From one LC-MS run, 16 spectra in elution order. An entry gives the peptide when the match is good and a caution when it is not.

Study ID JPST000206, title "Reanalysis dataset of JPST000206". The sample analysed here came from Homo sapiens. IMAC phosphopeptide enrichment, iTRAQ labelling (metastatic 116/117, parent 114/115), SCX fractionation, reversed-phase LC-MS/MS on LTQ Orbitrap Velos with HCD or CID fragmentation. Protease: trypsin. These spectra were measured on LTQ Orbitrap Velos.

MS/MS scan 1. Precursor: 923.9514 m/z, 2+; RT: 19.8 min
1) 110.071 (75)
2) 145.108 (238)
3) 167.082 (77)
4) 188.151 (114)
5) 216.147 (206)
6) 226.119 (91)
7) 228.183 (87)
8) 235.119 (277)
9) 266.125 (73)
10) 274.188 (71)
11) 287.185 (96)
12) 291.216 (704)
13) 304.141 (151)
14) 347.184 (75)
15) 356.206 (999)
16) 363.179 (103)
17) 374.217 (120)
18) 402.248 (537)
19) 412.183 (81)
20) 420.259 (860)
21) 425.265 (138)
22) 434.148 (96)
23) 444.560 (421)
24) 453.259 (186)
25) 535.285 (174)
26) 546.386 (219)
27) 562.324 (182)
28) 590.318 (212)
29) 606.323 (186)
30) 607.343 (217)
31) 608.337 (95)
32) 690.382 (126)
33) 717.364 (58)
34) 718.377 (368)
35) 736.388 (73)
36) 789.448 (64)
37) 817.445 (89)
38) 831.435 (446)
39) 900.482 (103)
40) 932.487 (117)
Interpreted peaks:
- 291.216: y1 +K[iTRAQ4plex]
- 420.259: y2 +E
- 535.285: y3 +D
- 606.323: y4 +A
- 831.435: y6 +PQ
- 932.487: y7 +T
- 216.147: b1 +[iTRAQ4plex]-A
- 287.185: b2 +A
- 274.188: y1-NH3
- 402.248: y2-H2O
- 356.206: b3-H3PO4
- 453.259: b4-H3PO4
- 590.318: b5-H3PO4
- 718.377: b6-H3PO4
- 817.445: b7-H3PO4
- 188.151: a1
- 226.119: internal PQ
- 235.119: internal PH
- 266.125: internal HQ
- 363.179: internal PHQ
- 412.183: internal PQAD
- 110.071: Imm-H
- 145.108: tag ion
Potential peptides: {"[iTRAQ4plex]-AAS[Phospho]PHQVTPQADEK[iTRAQ4plex]": 0.95}
Bond coverage: 8 of 13 | Observed mass: 1845.888 Da

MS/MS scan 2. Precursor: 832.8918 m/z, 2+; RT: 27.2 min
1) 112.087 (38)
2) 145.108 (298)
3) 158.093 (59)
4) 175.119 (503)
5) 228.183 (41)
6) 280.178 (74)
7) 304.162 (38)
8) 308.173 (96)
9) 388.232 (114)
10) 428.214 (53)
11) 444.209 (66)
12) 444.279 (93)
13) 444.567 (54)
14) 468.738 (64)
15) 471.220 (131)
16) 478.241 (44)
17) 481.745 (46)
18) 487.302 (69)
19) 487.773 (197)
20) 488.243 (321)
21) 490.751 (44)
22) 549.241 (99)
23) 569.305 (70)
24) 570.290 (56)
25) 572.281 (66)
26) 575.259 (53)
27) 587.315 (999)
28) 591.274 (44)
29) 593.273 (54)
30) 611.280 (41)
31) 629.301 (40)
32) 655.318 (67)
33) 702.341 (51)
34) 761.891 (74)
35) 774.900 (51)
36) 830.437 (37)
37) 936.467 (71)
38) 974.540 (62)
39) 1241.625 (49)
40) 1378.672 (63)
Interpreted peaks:
- 175.119: y1 +R
- 304.162: y2 +E
- 488.243: y4 +PS
- 587.315: y5 +V
- 702.341: y6 +D
- 974.540: y7 +K[iTRAQ4plex]
- 487.773: y7²⁺
- 308.173: b1 +[iTRAQ4plex]-Y
- 158.093: y1-NH3
- 471.220: y4-NH3
- 569.305: y5-H2O
- 570.290: y5-NH3
- 478.241: b3-H3PO4
- 593.273: b4-H3PO4
- 490.751: b6-H3PO4²⁺
- 280.178: a1
- 388.232: internal DK[iTRAQ4plex]
- 487.302: internal K[iTRAQ4plex]DV
- 112.087: Imm-R-NH3
- 145.108: tag ion
Potential peptides: {"[iTRAQ4plex]-YTS[Phospho]DK[iTRAQ4plex]DVPSER": 0.55, "[iTRAQ4plex]-YT[Phospho]SDK[iTRAQ4plex]DVPSER": 0.40}
Localization is not certain.
Observed mass: 1663.769 Da

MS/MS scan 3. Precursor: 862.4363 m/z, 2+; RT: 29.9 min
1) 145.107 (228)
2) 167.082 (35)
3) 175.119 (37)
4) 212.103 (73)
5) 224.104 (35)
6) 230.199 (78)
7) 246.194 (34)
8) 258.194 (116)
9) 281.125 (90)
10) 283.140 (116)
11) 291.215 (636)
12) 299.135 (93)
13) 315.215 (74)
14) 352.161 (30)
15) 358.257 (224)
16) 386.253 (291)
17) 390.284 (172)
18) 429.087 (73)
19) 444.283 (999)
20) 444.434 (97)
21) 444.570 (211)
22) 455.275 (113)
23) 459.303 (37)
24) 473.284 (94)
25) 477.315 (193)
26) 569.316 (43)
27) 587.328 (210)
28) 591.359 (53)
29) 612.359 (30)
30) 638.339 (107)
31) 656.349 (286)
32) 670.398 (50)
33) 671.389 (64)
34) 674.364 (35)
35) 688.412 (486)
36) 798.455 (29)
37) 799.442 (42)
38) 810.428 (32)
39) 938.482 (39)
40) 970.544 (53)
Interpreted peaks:
- 291.215: y1 +K[iTRAQ4plex]
- 390.284: y2 +V
- 477.315: y3 +S
- 591.359: y4 +N
- 688.412: y5 +P
- 970.544: y8 +PGQ
- 258.194: b1 +[iTRAQ4plex]-L
- 315.215: b2 +G
- 386.253: b3 +A
- 473.284: b4 +S
- 587.328: b5 +N
- 459.303: y3-H2O
- 670.398: y5-H2O
- 671.389: y5-NH3
- 798.455: y6-H2O
- 799.442: y6-NH3
- 455.275: b4-H2O
- 569.316: b5-H2O
- 656.349: b6-H3PO4
- 810.428: b8-H3PO4
- 938.482: b9-H3PO4
- 230.199: a1
- 358.257: a3
- 212.103: internal PN
- 281.125: internal PNS-H2O
- 283.140: internal PGQ
- 299.135: internal PNS
- 145.107: tag ion
Potential peptides: {"[iTRAQ4plex]-LGASNS[Phospho]PGQPNSVK[iTRAQ4plex]": 0.99}
Bond coverage: 11 of 13 | Observed mass: 1722.858 Da

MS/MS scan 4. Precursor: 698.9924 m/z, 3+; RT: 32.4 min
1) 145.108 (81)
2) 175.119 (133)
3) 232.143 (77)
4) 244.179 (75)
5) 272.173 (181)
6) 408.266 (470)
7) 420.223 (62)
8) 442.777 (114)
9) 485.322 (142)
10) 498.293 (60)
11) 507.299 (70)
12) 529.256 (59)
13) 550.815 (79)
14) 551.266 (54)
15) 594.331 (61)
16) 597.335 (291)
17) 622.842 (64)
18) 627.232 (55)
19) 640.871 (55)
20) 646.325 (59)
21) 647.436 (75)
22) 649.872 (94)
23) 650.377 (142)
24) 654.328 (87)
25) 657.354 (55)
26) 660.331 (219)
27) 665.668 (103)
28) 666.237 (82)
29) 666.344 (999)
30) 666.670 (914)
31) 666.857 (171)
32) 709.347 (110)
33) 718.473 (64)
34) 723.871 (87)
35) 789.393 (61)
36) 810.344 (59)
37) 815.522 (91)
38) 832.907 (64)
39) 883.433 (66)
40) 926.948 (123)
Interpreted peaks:
- 175.119: y1 +R
- 647.436: y4 +SLK[iTRAQ4plex]
- 718.473: y5 +A
- 815.522: y6 +P
- 408.266: y6²⁺
- 232.143: b1 +[iTRAQ4plex]-S
- 420.223: b3 +TS
- 551.266: b4 +M
- 810.344: b7 +DSG
- 442.777: y7-H3PO4²⁺
- 507.299: y8-H3PO4²⁺
- 550.815: y9-H3PO4²⁺
- 594.331: y10-H3PO4²⁺
- 622.842: y11-H3PO4²⁺
- 723.871: y13-H3PO4²⁺
- 789.393: y14-H3PO4²⁺
- 832.907: y15-H3PO4²⁺
- 883.433: y16-H3PO4²⁺
- 666.344: parent-H3PO4³⁺
- 145.108: tag ion
- 666.670: parent-H3PO4³⁺+i
Potential peptides: {"[iTRAQ4plex]-STSMDSGSSES[Phospho]PASLK[iTRAQ4plex]R": 0.95}
Bond coverage: 8 of 16 | Observed mass: 2093.955 Da

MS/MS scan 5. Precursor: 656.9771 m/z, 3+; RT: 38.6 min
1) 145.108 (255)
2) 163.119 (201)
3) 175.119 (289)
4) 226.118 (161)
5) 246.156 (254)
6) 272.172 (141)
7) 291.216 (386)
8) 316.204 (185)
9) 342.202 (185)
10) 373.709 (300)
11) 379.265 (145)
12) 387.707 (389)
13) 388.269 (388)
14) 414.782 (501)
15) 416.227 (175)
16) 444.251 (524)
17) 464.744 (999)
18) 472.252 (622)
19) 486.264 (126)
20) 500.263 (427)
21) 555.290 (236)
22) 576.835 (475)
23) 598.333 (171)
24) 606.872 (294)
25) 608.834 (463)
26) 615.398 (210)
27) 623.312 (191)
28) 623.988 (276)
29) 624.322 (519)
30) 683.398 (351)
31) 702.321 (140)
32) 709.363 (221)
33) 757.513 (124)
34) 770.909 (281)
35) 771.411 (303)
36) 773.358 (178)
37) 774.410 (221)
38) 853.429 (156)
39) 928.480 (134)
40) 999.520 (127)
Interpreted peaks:
- 175.119: y1 +R
- 246.156: y2 +A
- 472.252: y4 +PE
- 272.172: b3²⁺ +[iTRAQ4plex]-RLE
- 774.410: b5 +AC[Carbamidomethyl]
- 387.707: b5²⁺
- 928.480: b7 +PG
- 464.744: b7²⁺
- 999.520: b8 +A
- 500.263: b8²⁺
- 555.290: y5-H3PO4
- 702.321: y6-H3PO4
- 773.358: y7-H3PO4
- 624.322: parent-H3PO4³⁺
- 226.118: internal PGA
- 145.108: tag ion
Potential peptides: {"[iTRAQ4plex]-RLEAC[Carbamidomethyl]PGAVAM[Oxidation]T[Phospho]PEAR": 0.99}
Bond coverage: 7 of 15 | Observed mass: 1967.909 Da

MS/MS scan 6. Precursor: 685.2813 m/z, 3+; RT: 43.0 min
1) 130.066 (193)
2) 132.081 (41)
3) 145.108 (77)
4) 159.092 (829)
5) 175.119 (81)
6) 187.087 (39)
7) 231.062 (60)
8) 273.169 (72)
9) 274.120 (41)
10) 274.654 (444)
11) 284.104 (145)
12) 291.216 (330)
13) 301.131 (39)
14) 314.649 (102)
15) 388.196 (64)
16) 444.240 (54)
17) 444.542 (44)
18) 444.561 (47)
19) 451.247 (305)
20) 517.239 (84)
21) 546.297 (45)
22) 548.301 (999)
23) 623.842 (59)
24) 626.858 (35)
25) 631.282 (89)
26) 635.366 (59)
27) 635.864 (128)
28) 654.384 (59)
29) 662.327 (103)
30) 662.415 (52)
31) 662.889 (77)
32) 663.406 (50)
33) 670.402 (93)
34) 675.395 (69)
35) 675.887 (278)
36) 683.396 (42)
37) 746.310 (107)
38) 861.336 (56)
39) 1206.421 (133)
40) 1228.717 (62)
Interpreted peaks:
- 291.216: y1 +K[iTRAQ4plex]
- 451.247: y2 +C[Carbamidomethyl]
- 548.301: y3 +P
- 274.654: y3²⁺
- 273.169: b1 +[iTRAQ4plex]-Q
- 388.196: b2 +D
- 517.239: b3 +E
- 631.282: b4 +N
- 746.310: b5 +D
- 861.336: b6 +D
- 1206.421: b9 +DDD
- 231.062: internal DD
- 301.131: internal WN
- 159.092: Imm-W
- 145.108: tag ion
Potential peptides: {"[iTRAQ4plex]-QDENDDDDDWNPC[Carbamidomethyl]K[iTRAQ4plex]": 0.99}
Bond coverage: 10 of 13 | Observed mass: 2052.822 Da

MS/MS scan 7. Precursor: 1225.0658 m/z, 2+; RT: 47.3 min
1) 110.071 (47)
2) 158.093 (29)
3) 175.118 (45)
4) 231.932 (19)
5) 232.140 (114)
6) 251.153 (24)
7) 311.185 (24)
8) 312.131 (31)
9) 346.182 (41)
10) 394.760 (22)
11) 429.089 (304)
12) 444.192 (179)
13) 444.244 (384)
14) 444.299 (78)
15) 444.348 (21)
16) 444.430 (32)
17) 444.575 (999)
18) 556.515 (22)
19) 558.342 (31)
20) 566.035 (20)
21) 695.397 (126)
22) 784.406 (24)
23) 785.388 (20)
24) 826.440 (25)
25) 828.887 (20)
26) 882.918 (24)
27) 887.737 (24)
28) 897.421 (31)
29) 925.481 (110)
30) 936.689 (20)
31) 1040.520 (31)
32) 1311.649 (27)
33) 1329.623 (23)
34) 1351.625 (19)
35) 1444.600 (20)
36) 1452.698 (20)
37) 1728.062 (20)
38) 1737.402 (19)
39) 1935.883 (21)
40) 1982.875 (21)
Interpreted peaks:
- 175.118: y1 +R
- 232.140: y2 +G
- 346.182: y3 +N
- 558.342: y5 +LV
- 695.397: y6 +H
- 925.481: y8 +TE
- 1040.520: y9 +D
- 158.093: y1-NH3
- 1935.883: y18-H2O
- 311.185: b2-H3PO4
- 826.440: b7-H3PO4
- 1311.649: b12-H3PO4
- 828.887: b15-H3PO4²⁺
- 897.421: b16-H3PO4²⁺
- 110.071: Imm-H
Potential peptides: {"[iTRAQ4plex]-S[Phospho]PSGSQRPSVSDDTEHLVNGR": 0.60, "[iTRAQ4plex]-SPSGS[Phospho]QRPSVSDDTEHLVNGR": 0.10, "[iTRAQ4plex]-SPS[Phospho]GSQRPSVSDDTEHLVNGR": 0.10, "anything else": 0.20}
Localization is not certain.
Observed mass: 2448.117 Da

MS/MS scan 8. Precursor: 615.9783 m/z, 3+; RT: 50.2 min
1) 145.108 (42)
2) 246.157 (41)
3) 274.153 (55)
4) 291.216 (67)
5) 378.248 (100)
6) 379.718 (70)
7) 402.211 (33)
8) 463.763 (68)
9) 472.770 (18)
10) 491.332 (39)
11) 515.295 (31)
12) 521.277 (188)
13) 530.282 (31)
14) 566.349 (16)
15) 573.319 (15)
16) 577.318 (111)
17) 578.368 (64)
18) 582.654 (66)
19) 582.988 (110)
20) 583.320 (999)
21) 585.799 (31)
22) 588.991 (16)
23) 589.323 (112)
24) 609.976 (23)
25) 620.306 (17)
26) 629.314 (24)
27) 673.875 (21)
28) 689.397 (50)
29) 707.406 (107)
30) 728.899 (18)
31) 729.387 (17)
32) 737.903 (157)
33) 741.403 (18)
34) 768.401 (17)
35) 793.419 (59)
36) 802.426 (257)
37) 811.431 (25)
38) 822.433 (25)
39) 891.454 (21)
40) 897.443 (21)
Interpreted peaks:
- 291.216: y1 +K[iTRAQ4plex]
- 378.248: y2 +S
- 491.332: y3 +L
- 578.368: y4 +S
- 707.406: y5 +E
- 822.433: y6 +D
- 274.153: b1 +[iTRAQ4plex]-E
- 402.211: b3 +GA
- 515.295: b4 +L
- 379.718: b6²⁺ +SR
- 689.397: y5-H2O
- 891.454: y7-H3PO4
- 673.875: y11-H3PO4²⁺
- 737.903: y13-H3PO4²⁺
- 741.403: b6-NH3
- 463.763: b8-H3PO4²⁺
- 521.277: b9-H3PO4²⁺
- 585.799: b10-H3PO4²⁺
- 629.314: b11-H3PO4²⁺
- 246.157: a1
- 583.320: parent-H3PO4³⁺
- 609.976: parent-H2O³⁺
- 145.108: tag ion
Potential peptides: {"[iTRAQ4plex]-EGALSRVS[Phospho]DESLSK[iTRAQ4plex]": 0.95}
Bond coverage: 10 of 13 | Observed mass: 1844.913 Da

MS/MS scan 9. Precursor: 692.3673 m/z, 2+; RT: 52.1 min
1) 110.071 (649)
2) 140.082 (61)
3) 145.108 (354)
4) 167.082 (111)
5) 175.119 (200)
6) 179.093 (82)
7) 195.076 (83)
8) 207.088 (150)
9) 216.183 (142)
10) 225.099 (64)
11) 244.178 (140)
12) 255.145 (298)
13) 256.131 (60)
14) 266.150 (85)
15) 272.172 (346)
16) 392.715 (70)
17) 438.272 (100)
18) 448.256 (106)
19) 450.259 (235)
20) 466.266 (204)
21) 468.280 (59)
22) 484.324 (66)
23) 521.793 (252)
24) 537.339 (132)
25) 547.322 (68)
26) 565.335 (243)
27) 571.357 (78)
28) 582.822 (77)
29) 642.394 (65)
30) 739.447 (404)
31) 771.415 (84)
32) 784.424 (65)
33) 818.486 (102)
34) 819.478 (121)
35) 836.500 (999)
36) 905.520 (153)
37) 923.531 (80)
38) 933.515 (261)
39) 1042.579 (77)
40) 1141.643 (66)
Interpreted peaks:
- 175.119: y1 +R
- 272.172: y2 +P
- 484.324: y4 +LV
- 571.357: y5 +S
- 642.394: y6 +A
- 739.447: y7 +P
- 836.500: y8 +P
- 244.178: b1 +[iTRAQ4plex]-V
- 255.145: y2-NH3
- 818.486: y8-H2O
- 819.478: y8-NH3
- 905.520: y9-H3PO4
- 1042.579: y10-H3PO4
- 521.793: y10-H3PO4²⁺
- 450.259: b3-H3PO4
- 216.183: a1
- 256.131: internal PAS
- 266.150: internal PPA
- 466.266: internal PPASL
- 468.280: internal PASLV
- 565.335: internal PPASLV
- 110.071: Imm-H
- 145.108: tag ion
Potential peptides: {"[iTRAQ4plex]-VHS[Phospho]PPASLVPR": 0.99}
Bond coverage: 8 of 10 | Observed mass: 1382.720 Da

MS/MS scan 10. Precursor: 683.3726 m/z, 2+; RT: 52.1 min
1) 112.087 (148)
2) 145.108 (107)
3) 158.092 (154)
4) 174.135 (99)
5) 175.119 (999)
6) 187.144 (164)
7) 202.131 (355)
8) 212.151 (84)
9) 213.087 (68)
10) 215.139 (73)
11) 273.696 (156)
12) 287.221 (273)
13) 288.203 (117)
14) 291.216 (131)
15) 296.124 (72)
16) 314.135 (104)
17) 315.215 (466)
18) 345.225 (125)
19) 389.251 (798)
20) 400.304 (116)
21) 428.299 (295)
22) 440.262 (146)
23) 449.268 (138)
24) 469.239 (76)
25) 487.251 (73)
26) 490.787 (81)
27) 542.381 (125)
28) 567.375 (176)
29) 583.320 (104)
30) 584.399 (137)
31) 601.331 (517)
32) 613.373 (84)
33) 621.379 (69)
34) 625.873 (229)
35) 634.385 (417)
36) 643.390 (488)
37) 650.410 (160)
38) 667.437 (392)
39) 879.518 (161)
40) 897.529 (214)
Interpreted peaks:
- 175.119: y1 +R
- 288.203: y2 +I
- 389.251: y3 +T
- 601.331: y5 +PD
- 202.131: b1 +[iTRAQ4plex]-G
- 315.215: b2 +I
- 428.299: b3 +L
- 584.399: b4 +R
- 158.092: y1-NH3
- 487.251: y4-NH3
- 583.320: y5-H2O
- 567.375: b4-NH3
- 667.437: b5-H3PO4
- 879.518: b7-H3PO4
- 440.262: b7-H3PO4²⁺
- 490.787: b8-H3PO4²⁺
- 174.135: a1
- 287.221: a2
- 400.304: a3
- 634.385: parent-H3PO4²⁺
- 187.144: internal TI-CO
- 213.087: internal PD
- 215.139: internal TI
- 296.124: internal PDT-H2O
- 314.135: internal PDT
- 112.087: Imm-R-NH3
- 145.108: tag ion
Potential peptides: {"[iTRAQ4plex]-GILRT[Phospho]PDTIR": 0.99}
Bond coverage: 8 of 9 | Observed mass: 1364.731 Da

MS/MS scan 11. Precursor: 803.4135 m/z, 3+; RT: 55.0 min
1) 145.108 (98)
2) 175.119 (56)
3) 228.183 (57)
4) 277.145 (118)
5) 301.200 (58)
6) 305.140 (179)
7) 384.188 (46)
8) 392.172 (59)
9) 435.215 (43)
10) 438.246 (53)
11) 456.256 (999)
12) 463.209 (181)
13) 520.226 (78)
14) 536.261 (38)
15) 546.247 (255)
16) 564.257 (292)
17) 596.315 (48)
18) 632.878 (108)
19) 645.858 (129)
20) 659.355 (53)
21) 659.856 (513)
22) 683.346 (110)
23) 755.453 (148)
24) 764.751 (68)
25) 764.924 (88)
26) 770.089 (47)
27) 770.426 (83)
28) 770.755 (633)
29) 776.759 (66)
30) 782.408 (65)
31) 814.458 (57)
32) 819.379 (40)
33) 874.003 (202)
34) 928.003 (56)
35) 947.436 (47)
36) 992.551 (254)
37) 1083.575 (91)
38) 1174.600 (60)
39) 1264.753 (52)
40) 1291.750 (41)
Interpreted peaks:
- 175.119: y1 +R
- 456.256: y4 +PPS
- 305.140: b1 +[iTRAQ4plex]-C[Carbamidomethyl]
- 392.172: b2 +S
- 463.209: b3 +A
- 564.257: b4 +T
- 819.379: b7 +PSA
- 947.436: b8 +Q
- 659.856: b10²⁺ +VK[iTRAQ4plex]
- 764.924: b12²⁺ +PI
- 814.458: b13²⁺ +V
- 438.246: y4-H2O
- 596.315: y6-H3PO4
- 683.346: y7-H3PO4
- 992.551: y10-H3PO4
- 1264.753: y11-H3PO4
- 632.878: y11-H3PO4²⁺
- 874.003: y16-H3PO4²⁺
- 546.247: b4-H2O
- 928.003: b16-H3PO4²⁺
- 277.145: a1
- 435.215: a3
- 536.261: a4
- 770.755: parent-H3PO4³⁺
- 384.188: internal PSAQ
- 755.453: internal PSAQVK[iTRAQ4plex]
- 145.108: tag ion
Potential peptides: {"[iTRAQ4plex]-C[Carbamidomethyl]SATPSAQVK[iTRAQ4plex]PIVSAS[Phospho]PPSR": 0.98}
Bond coverage: 11 of 19 | Observed mass: 2407.219 Da

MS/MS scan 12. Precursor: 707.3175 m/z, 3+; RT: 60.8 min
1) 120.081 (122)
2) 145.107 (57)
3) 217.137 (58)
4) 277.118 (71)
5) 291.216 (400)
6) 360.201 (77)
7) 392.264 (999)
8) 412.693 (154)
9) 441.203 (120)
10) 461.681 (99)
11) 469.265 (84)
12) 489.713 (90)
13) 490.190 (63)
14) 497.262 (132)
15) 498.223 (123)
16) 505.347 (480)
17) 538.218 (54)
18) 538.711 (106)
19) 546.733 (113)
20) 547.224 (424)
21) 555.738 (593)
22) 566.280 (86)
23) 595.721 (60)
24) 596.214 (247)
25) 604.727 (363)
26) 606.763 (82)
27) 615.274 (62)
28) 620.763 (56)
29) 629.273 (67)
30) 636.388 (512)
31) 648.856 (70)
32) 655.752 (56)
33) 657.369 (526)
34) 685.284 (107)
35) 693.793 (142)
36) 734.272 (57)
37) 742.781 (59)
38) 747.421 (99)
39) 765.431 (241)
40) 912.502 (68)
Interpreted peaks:
- 291.216: y1 +K[iTRAQ4plex]
- 392.264: y2 +T
- 505.347: y3 +I
- 636.388: y4 +M
- 765.431: y5 +E
- 912.502: y6 +F
- 360.201: b2 +[iTRAQ4plex]-SQ
- 497.262: b3 +H
- 461.681: b7²⁺
- 490.190: b8²⁺ +G
- 604.727: b10²⁺ +ND
- 742.781: b12²⁺ +FE
- 747.421: y5-H2O
- 566.280: b4-H3PO4
- 412.693: b7-H3PO4²⁺
- 441.203: b8-H3PO4²⁺
- 498.223: b9-H3PO4²⁺
- 555.738: b10-H3PO4²⁺
- 595.721: b10-H2O²⁺
- 596.214: b10-NH3²⁺
- 629.273: b11-H3PO4²⁺
- 693.793: b12-H3PO4²⁺
- 469.265: a3
- 277.118: internal FE
- 120.081: Imm-F
- 145.107: tag ion
Potential peptides: {"[iTRAQ4plex]-SQHS[Phospho]SGNGNDFEMITK[iTRAQ4plex]": 0.60, "[iTRAQ4plex]-SQHSS[Phospho]GNGNDFEMITK[iTRAQ4plex]": 0.35}
Localization is not certain.
Observed mass: 2118.931 Da

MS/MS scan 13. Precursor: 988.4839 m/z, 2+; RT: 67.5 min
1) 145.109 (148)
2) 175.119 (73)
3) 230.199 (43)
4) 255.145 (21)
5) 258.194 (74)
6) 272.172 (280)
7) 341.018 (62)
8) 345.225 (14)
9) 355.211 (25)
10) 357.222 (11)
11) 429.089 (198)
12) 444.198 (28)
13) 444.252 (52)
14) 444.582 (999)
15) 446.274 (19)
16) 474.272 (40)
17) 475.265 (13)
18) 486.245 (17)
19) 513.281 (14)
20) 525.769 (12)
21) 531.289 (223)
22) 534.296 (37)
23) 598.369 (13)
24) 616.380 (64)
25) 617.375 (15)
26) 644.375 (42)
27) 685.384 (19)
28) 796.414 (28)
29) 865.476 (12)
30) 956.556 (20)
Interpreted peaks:
- 175.119: y1 +R
- 272.172: y2 +P
- 258.194: b1 +[iTRAQ4plex]-I
- 345.225: b2 +S
- 474.272: b3 +E
- 531.289: b4 +G
- 644.375: b5 +L
- 255.145: y2-NH3
- 355.211: y3-H3PO4
- 486.245: y4-H3PO4
- 956.556: y7-H3PO4
- 513.281: b4-H2O
- 230.199: a1
- 446.274: a3
- 616.380: a5
- 145.109: tag ion
- 617.375: a5+i
Potential peptides: {"[iTRAQ4plex]-ISEGLPT[Phospho]PTK[iTRAQ4plex]MT[Phospho]PR": 0.95}
Bond coverage: 7 of 13 | Observed mass: 1974.953 Da

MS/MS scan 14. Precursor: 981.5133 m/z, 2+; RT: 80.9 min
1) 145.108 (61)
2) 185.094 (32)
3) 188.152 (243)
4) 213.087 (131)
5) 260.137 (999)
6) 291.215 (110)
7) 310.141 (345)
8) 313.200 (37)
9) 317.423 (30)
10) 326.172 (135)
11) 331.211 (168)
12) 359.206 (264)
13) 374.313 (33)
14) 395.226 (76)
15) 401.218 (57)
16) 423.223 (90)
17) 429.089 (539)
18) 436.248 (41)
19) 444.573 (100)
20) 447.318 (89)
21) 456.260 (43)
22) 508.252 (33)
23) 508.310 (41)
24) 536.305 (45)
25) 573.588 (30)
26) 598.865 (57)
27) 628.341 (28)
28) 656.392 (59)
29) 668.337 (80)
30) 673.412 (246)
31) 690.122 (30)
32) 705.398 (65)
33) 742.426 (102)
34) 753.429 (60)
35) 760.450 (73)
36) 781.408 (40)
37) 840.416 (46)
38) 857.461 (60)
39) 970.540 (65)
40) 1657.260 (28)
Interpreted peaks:
- 291.215: y1 +K[iTRAQ4plex]
- 447.318: y2 +R
- 673.412: y4 +PE
- 840.416: y5 +S[Phospho]
- 260.137: b1 +[iTRAQ4plex]-D
- 359.206: b2 +V
- 456.260: b3 +P
- 668.337: b5 +PD
- 656.392: y4-NH3
- 742.426: y5-H3PO4
- 857.461: y6-H3PO4
- 970.540: y7-H3PO4
- 598.865: y9-H3PO4²⁺
- 753.429: y12-H3PO4²⁺
- 331.211: a2
- 185.094: internal PD-CO
- 213.087: internal PD
- 310.141: internal PPD
- 326.172: internal PDI
- 423.223: internal PPDI
- 536.305: internal PPDIL
- 145.108: tag ion
Potential peptides: {"[iTRAQ4plex]-DVPPDILLDS[Phospho]PERK[iTRAQ4plex]": 0.99}
Bond coverage: 8 of 13 | Observed mass: 1961.012 Da

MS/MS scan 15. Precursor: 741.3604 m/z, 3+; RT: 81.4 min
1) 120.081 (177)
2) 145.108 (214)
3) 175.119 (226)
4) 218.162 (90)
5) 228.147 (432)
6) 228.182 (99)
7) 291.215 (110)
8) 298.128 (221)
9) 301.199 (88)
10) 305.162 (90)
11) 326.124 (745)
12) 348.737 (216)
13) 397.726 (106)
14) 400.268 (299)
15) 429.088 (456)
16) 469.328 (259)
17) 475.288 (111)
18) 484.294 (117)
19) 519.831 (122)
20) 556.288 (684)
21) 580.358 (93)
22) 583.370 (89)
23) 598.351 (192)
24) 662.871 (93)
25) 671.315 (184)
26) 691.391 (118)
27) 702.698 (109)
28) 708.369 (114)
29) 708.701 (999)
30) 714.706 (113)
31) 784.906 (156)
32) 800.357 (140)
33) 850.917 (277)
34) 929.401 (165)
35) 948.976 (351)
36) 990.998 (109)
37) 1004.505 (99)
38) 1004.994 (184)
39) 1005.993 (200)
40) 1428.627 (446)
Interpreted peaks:
- 175.119: y1 +R
- 556.288: y4 +SFF
- 671.315: y5 +D
- 800.357: y6 +E
- 929.401: y7 +E
- 1428.627: y12
- 850.917: y13²⁺ +K[iTRAQ4plex]
- 948.976: y15²⁺ +PV
- 326.124: b1 +[iTRAQ4plex]-T[Phospho]
- 397.726: b4²⁺ +PVK[iTRAQ4plex]
- 305.162: y2-NH3
- 348.737: b4-H3PO4²⁺
- 484.294: b7-H3PO4²⁺
- 598.351: b9-H3PO4²⁺
- 662.871: b10-H3PO4²⁺
- 784.906: b12-H3PO4²⁺
- 298.128: a1
- 708.701: parent-H3PO4³⁺
- 469.328: internal PVK[iTRAQ4plex]
- 120.081: Imm-F
- 145.108: tag ion
Potential peptides: {"[iTRAQ4plex]-T[Phospho]PVK[iTRAQ4plex]PSSVEEEDSFFR": 0.99}
Bond coverage: 8 of 15 | Observed mass: 2221.059 Da

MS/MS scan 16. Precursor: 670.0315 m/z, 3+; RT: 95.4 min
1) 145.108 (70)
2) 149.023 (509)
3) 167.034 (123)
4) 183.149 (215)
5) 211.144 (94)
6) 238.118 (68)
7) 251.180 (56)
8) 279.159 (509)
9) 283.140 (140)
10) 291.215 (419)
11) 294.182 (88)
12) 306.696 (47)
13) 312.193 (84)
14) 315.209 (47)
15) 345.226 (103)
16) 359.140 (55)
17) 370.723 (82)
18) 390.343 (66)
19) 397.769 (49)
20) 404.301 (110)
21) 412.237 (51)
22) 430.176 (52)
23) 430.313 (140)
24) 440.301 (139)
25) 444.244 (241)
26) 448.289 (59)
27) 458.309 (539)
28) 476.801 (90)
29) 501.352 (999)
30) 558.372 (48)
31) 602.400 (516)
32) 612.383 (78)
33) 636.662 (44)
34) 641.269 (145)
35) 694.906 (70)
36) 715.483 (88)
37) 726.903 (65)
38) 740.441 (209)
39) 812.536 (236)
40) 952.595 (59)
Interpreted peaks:
- 291.215: y1 +K[iTRAQ4plex]
- 404.301: y2 +L
- 501.352: y3 +P
- 251.180: y3²⁺
- 602.400: y4 +T
- 715.483: y5 +I
- 812.536: y6 +P
- 345.226: b2 +[iTRAQ4plex]-IS
- 458.309: b3 +L
- 612.383: b5 +PG
- 740.441: b6 +Q
- 397.769: y6-H2O²⁺
- 448.289: y7-H3PO4²⁺
- 952.595: y8-H3PO4
- 476.801: y8-H3PO4²⁺
- 726.903: y13-H3PO4²⁺
- 440.301: b3-H2O
- 430.313: a3
- 183.149: internal LP-CO
- 211.144: internal LP
- 283.140: internal PGQ
- 294.182: internal PIT-H2O
- 312.193: internal PIT
- 430.176: internal PGQM[Oxidation]
- 145.108: tag ion
Potential peptides: {"[iTRAQ4plex]-ISLPGQM[Oxidation]AGT[Phospho]PITPLK[iTRAQ4plex]": 0.99}
Bond coverage: 10 of 15 | Observed mass: 2007.073 Da